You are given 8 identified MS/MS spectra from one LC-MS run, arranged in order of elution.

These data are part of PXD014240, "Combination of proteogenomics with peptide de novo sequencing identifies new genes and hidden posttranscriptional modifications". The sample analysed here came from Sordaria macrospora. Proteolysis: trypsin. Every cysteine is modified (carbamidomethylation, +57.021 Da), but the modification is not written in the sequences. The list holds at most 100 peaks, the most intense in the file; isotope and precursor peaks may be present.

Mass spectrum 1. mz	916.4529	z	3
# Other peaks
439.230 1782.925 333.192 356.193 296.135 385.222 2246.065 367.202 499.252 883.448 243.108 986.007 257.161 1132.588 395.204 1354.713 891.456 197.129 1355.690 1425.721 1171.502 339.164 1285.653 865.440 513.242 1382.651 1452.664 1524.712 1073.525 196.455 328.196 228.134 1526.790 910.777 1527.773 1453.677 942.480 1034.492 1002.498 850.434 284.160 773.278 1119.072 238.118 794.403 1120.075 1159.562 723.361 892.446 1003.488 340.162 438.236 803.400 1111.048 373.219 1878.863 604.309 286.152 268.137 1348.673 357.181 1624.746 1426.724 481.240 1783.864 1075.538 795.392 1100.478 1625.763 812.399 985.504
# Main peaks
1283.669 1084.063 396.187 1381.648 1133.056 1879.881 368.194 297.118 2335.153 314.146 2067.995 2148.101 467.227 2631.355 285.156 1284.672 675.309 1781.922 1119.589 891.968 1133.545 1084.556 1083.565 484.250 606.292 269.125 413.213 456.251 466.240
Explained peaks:
internal-PV: 197.129
internal-GAV: 228.134
b3: 243.108
internal-QK: 257.161
internal-PVS: 284.160
internal-GGAV: 285.156
a4: 286.152
b4-H2O: 296.135
b4-NH3: 297.118
b4: 314.146
internal-AQK: 328.196
y2: 333.192
a5: 385.222
b5-H2O: 395.204
b5-NH3: 396.187
b5: 413.213
b6-H2O: 466.240
b6-NH3: 467.227
b6: 484.250
internal-PSATAA: 499.252
y5: 606.292
y6-H3PO4: 675.309
y6: 773.278
y7-H3PO4: 803.400
b10-H2O: 850.434
y18-H3PO4²⁺: 891.456
precursor-NH3³⁺: 910.777
y20-H3PO4²⁺: 985.504
y9-H3PO4: 1002.498
y20²⁺: 1034.492
y10-H3PO4: 1073.525
y22-H3PO4²⁺: 1083.565
y9: 1100.478
y23-H3PO4²⁺: 1119.072
y23-NH3²⁺: 1159.562
y10: 1171.502
y12-H3PO4: 1283.669
y12-H3PO4 iso1: 1284.672
b16-H2O: 1348.673
y13-H3PO4: 1354.713
y12: 1381.648
y12 iso1: 1382.651
y14-H3PO4: 1425.721
y14-H3PO4 iso1: 1426.724
y13: 1452.664
y13 iso1: 1453.677
y15-H3PO4: 1526.790
y15: 1624.746
y15 iso1: 1625.763
y18-H3PO4: 1781.922
y18-H3PO4 iso1: 1782.925
y18: 1879.881
y20: 2067.995
y22-H2O: 2246.065
y23: 2335.153
Leading candidate: QGGAVAPVSTPSATAAPIAAQKS[Phospho]GSEWK
ID confidence: probable, 85%
Next best: QGGAVAPVSTPSATAAPIAAQKSGS[Phospho]EWK, unlikely, 10%
These differ only in where the modification sits.
Modified residues: phosphorylation on S23
Monoisotopic mass: 2746.3327 Da
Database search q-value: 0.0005

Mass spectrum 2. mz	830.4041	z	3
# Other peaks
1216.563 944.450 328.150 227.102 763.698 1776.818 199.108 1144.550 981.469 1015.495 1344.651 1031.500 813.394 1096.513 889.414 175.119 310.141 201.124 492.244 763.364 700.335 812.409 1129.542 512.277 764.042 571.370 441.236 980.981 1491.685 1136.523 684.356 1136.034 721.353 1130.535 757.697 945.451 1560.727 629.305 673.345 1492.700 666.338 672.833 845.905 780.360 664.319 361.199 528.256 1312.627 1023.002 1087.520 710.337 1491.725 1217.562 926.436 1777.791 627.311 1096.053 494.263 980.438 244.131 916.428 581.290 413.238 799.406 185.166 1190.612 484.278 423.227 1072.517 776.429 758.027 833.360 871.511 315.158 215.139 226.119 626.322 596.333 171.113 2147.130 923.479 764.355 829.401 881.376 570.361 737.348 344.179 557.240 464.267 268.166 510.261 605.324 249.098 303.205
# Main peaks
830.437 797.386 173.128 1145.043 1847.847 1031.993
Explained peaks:
a2: 173.128
y1: 175.119
internal-PE-CO: 199.108
b2: 201.124
internal-TL: 215.139
internal-PE: 227.102
internal-DK: 244.131
internal-PET-H2O: 310.141
y4²⁺: 315.158
internal-PET: 328.150
y2-NH3: 344.179
y2: 361.199
internal-LPET: 441.236
y3: 492.244
b5-H2O: 510.261
y4: 629.305
y11-NH3²⁺: 664.319
y11²⁺: 672.833
y5: 700.335
y12-H2O²⁺: 721.353
b14²⁺: 737.348
y20³⁺: 763.364
y20³⁺ iso1: 763.698
b15-NH3²⁺: 764.355
y6-NH3: 780.360
y6: 797.386
b8: 799.406
y7: 944.450
y7 iso1: 945.451
y17²⁺: 980.981
y8: 1015.495
y18-NH3²⁺: 1023.002
y18²⁺: 1031.500
y18²⁺ iso1: 1031.993
y19-NH3²⁺: 1087.520
y9: 1129.542
y20-NH3²⁺: 1136.034
b11: 1144.550
y10: 1216.563
y10 iso1: 1217.562
y11: 1344.651
y13: 1560.727
y15: 1776.818
y16: 1847.847
Leading candidate: SLPETLASETDKSNAFPAHMWR at M+1
ID confidence: confident, 99%
Modified residues: none
Monoisotopic mass: 2487.1853 Da
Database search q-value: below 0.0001

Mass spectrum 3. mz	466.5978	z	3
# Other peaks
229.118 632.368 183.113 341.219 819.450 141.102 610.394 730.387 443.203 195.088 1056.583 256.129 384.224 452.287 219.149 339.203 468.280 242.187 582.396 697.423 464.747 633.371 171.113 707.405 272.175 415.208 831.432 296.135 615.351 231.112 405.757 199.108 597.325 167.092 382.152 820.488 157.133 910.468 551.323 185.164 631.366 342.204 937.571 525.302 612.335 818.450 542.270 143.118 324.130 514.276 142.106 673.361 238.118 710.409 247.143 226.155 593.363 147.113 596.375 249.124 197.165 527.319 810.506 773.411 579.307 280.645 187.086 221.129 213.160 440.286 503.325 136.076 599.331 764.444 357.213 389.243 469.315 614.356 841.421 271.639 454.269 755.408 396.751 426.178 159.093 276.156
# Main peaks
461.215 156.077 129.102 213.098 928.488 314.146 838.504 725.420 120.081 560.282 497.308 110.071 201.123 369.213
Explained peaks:
imm(H): 110.071
imm(F): 120.081
internal-GL-CO: 143.118
y1: 156.077
internal-GL: 171.113
internal-LV-CO: 185.164
y2-H2O: 195.088
internal-PT: 199.108
a2: 201.123
y2: 213.098
internal-LV: 213.160
internal-VF-CO: 219.149
internal-FT-CO: 221.129
internal-KP: 226.155
b2: 229.118
y4²⁺: 231.112
internal-PTG-H2O: 238.118
internal-LK: 242.187
internal-VF: 247.143
internal-FT: 249.124
internal-PTG: 256.129
y5-H2O²⁺: 271.639
y5²⁺: 280.645
y3-H2O: 296.135
y3: 314.146
b3: 342.204
internal-DLK: 357.213
internal-PTGL: 369.213
internal-KPTG: 384.224
internal-LKPT: 440.286
y4-H2O: 443.203
b4-H2O: 452.287
internal-DLKP: 454.269
y4: 461.215
y9²⁺: 464.747
internal-PTGLV: 468.280
y5-H2O: 542.270
y5: 560.282
internal-PTGLVF: 615.351
y6: 673.361
a7: 697.423
b7-H2O: 707.405
b7: 725.420
y7: 730.387
a8: 810.506
b8-H2O: 820.488
y8: 831.432
b8: 838.504
y9: 928.488
b9: 937.571
y10: 1056.583
Leading candidate: LDLKPTGLVFTGH
ID confidence: confident, 99%
Modified residues: none
Monoisotopic mass: 1396.7715 Da
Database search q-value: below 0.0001

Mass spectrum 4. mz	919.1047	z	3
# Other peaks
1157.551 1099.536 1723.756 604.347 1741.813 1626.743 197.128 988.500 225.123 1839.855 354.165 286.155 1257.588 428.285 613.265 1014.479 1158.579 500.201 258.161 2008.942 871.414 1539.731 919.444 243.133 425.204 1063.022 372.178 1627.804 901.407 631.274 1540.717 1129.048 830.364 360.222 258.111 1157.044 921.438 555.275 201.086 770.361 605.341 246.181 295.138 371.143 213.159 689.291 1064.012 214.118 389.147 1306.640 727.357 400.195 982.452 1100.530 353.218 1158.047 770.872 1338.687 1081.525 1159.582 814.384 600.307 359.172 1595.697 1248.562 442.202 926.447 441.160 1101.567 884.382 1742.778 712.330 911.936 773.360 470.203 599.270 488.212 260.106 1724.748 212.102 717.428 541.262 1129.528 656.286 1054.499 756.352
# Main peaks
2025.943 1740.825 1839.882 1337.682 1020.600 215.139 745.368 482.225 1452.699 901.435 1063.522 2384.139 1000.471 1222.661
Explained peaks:
internal-EA: 201.086
internal-VN: 214.118
a2: 215.139
b2-H2O: 225.123
b2: 243.133
y2: 246.181
internal-VW-CO: 258.161
internal-AGM: 260.106
internal-VW: 286.155
b3-H2O: 354.165
internal-AGMV: 359.172
y4: 360.222
b3: 372.178
internal-EAGM: 389.147
internal-WVN: 400.195
b4-H2O: 425.204
b5-H2O: 482.225
y6: 604.347
b6-H2O: 613.265
b6: 631.274
b7-H2O: 712.330
y7: 717.428
y14²⁺: 770.361
y17-NH3²⁺: 911.936
y9: 1020.600
y19-NH3²⁺: 1054.499
y19²⁺: 1063.022
b10: 1129.528
y21²⁺: 1157.044
y11: 1222.661
y23-NH3²⁺: 1248.562
y12: 1337.682
y12 iso1: 1338.687
y13: 1452.699
y14: 1539.731
y15: 1626.743
y16-NH3: 1723.756
y16-NH3 iso1: 1724.748
y16: 1740.825
y17: 1839.882
y18-NH3: 2008.942
y18: 2025.943
y22: 2384.139
Leading candidate: EIEAGMVWVNSSN[Deamidated]DSDFRIPFGGVK
ID confidence: confident, 99%
Modified residues: deamidation on N13
Monoisotopic mass: 2754.2959 Da
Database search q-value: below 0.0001

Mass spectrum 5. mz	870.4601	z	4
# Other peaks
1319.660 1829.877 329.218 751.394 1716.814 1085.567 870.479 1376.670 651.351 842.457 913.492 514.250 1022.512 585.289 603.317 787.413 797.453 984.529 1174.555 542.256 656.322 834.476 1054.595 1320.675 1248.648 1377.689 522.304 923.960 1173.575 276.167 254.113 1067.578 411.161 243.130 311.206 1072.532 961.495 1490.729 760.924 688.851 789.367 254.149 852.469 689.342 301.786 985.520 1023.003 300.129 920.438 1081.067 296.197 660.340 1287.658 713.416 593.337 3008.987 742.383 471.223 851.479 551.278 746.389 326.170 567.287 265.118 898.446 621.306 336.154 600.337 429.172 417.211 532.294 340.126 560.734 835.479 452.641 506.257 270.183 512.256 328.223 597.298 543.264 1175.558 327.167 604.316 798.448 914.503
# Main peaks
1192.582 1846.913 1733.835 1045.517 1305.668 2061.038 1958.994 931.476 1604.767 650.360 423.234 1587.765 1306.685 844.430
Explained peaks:
internal-TY: 265.118
y2: 276.167
internal-NNA: 300.129
b3-H2O: 311.206
internal-TLL: 328.223
b3: 329.218
internal-ATY: 336.154
y3: 423.234
internal-ENNA: 429.172
y10-H2O²⁺: 514.250
y4: 522.304
internal-PSSLEA: 585.289
y5: 593.337
b6: 600.337
y6: 650.360
b13-H2O²⁺: 651.351
b13²⁺: 660.340
y13²⁺: 688.851
b7: 713.416
b15-H2O²⁺: 751.394
y7: 787.413
b8: 842.457
y8: 844.430
b9: 913.492
b9 iso1: 914.503
y17²⁺: 923.960
y9: 931.476
b10: 984.529
y19-NH3²⁺: 1022.512
y10: 1045.517
b11-H2O: 1067.578
b11: 1085.567
y11-H2O: 1174.555
y11-H2O iso1: 1175.558
y11: 1192.582
b12: 1248.648
y12-H2O: 1287.658
y12: 1305.668
b13: 1319.660
y14: 1490.729
y15-NH3: 1587.765
y15: 1604.767
y16-NH3: 1716.814
y16: 1733.835
y17-NH3: 1829.877
y17: 1846.913
y19: 2061.038
Leading candidate: SKLPSSLEAATYAVTLLENNALFNSGHGAVFTR
ID confidence: probable, 90%
Modified residues: none
Monoisotopic mass: 3477.7892 Da
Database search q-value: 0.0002

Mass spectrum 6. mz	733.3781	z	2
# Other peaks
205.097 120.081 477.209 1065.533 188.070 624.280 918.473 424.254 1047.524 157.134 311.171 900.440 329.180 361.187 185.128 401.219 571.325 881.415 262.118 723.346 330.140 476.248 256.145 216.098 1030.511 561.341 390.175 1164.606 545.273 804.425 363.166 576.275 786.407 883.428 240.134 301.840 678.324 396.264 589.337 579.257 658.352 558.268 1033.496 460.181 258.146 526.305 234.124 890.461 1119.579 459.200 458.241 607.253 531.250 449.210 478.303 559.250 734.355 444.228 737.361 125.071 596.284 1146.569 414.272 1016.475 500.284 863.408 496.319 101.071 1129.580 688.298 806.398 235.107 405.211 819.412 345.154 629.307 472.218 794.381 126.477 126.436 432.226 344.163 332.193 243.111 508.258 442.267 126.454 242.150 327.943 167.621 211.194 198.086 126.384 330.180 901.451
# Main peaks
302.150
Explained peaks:
imm(Q): 101.071
imm(F): 120.081
a2: 157.134
b2: 185.128
internal-SQ-H2O: 198.086
y1: 205.097
internal-SQ: 216.098
internal-NF-CO: 234.124
internal-FS: 235.107
internal-LGS-H2O: 240.134
b3: 242.150
internal-QN: 243.111
internal-LGS: 258.146
internal-NF: 262.118
y2: 302.150
b4-H2O: 311.171
b4: 329.180
internal-SQN: 330.140
internal-FSQ-H2O: 345.154
internal-NFV: 361.187
internal-FSQ: 363.166
internal-QNF: 390.175
y3: 401.219
internal-GSIF: 405.211
a5: 414.272
b5-H2O: 424.254
b5: 442.267
internal-NFVP: 458.241
internal-IFSQ: 476.248
internal-FSQN: 477.209
a6: 561.341
b6-H2O: 571.325
b6: 589.337
b7-H2O: 658.352
b8-H2O: 786.407
b8: 804.425
b9: 918.473
b10-H2O: 1047.524
b10: 1065.533
b11: 1164.606
Leading candidate: ALGSIFSQNFVPW
ID confidence: confident, 99%
Modified residues: none
Monoisotopic mass: 1464.7402 Da
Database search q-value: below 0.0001

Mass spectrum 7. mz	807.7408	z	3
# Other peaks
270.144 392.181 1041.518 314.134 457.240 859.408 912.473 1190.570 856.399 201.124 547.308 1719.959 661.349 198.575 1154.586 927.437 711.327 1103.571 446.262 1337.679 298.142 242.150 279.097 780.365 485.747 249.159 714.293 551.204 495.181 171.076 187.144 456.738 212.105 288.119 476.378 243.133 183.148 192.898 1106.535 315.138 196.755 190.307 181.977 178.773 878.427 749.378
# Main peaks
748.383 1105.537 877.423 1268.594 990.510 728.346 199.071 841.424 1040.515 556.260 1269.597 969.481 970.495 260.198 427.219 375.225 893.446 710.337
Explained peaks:
internal-IAG: 242.150
internal-EL: 243.133
y2: 260.198
internal-YD: 279.097
internal-TAD: 288.119
b3: 314.134
b3 iso1: 315.138
y3: 375.225
internal-LYD: 392.181
b4: 427.219
y4: 446.262
y5: 547.308
b5: 556.260
y6: 661.349
b7-H2O: 710.337
b7: 728.346
y7: 748.383
b8: 841.424
y8-H2O: 859.408
y8: 877.423
y8 iso1: 878.427
b9: 912.473
b10: 969.481
y9: 990.510
b11: 1040.515
b11 iso1: 1041.518
y10: 1105.537
y10 iso1: 1106.535
y11: 1268.594
y11 iso1: 1269.597
Leading candidate: PSELETAIAGALYDLESNTADLK
ID confidence: confident, 99%
Modified residues: none
Monoisotopic mass: 2420.1959 Da
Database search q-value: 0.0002

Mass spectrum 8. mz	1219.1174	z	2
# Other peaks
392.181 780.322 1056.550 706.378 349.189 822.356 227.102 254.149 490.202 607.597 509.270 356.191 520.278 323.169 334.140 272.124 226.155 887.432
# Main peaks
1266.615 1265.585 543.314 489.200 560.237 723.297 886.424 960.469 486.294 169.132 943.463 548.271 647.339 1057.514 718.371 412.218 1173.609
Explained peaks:
internal-PE: 227.102
internal-GPV: 254.149
b3: 272.124
internal-FDA: 334.140
internal-VANA: 356.191
internal-DYL: 392.181
y5: 486.294
internal-PEFD: 489.200
internal-PEFD iso1: 490.202
a5: 520.278
y6: 543.314
b5: 548.271
internal-PEFDA: 560.237
b6: 647.339
y7: 706.378
b7: 718.371
internal-PEFDAY: 723.297
b9-NH3: 886.424
b9-NH3 iso1: 887.432
b10-NH3: 943.463
b10: 960.469
b11-NH3: 1056.550
y12: 1265.585
Leading candidate: GVDYLVANAGIVPEFDAYGPVSAL
ID confidence: probable, 90%
Modified residues: none
Monoisotopic mass: 2436.2213 Da
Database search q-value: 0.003